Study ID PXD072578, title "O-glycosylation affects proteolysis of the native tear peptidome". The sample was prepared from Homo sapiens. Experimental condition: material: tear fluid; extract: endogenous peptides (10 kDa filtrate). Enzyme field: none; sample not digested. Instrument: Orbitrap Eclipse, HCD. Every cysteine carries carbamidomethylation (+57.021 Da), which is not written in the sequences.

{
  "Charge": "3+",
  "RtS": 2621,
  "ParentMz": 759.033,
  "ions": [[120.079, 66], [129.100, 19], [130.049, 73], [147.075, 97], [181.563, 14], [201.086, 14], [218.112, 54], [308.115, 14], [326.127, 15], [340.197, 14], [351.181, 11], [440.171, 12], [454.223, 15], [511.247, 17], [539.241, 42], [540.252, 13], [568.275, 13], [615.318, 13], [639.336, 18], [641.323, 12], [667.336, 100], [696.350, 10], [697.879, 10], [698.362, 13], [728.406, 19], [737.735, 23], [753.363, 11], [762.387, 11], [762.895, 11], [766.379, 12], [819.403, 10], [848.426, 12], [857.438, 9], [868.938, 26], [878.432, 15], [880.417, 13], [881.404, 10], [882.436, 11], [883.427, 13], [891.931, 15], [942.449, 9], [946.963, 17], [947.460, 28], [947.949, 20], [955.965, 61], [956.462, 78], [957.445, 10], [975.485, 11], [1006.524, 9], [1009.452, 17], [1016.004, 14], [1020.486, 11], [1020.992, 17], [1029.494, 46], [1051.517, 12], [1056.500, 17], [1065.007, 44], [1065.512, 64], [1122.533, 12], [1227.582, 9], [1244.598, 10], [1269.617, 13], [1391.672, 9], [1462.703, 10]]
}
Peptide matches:
1. KGMHGGVPGGKQFIENGSEFAQ, 99%
Elemental formula: C99H151N29O31S; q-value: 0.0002; Neutral mass: 2274.077 Da
Explained peaks:
667.336: b7
147.075: y1
956.462: b19^2+ M+1
130.049: y1-NH3
120.079: immonium F
1065.512: b21^2+ M+1
955.965: b19^2+
218.112: y2
1029.494: b20^2+
1065.007: b21^2+
947.460: b19-NH3^2+
639.336: a7
946.963: b19-H2O^2+
1056.500: b21-NH3^2+
511.247: b5
1020.992: b20-NH3^2+
454.223: b4
326.127: internal-GMH
878.432: b10
340.197: internal-PGGK
201.086: y2-NH3
568.275: b6
641.323: b13^2+
762.895: b15^2+ M+1
753.363: precursor-NH3^3+
1020.486: b20-H2O^2+
882.436: b18-H2O^2+
762.387: b15^2+
697.879: b14^2+
819.403: b16^2+
1006.524: b11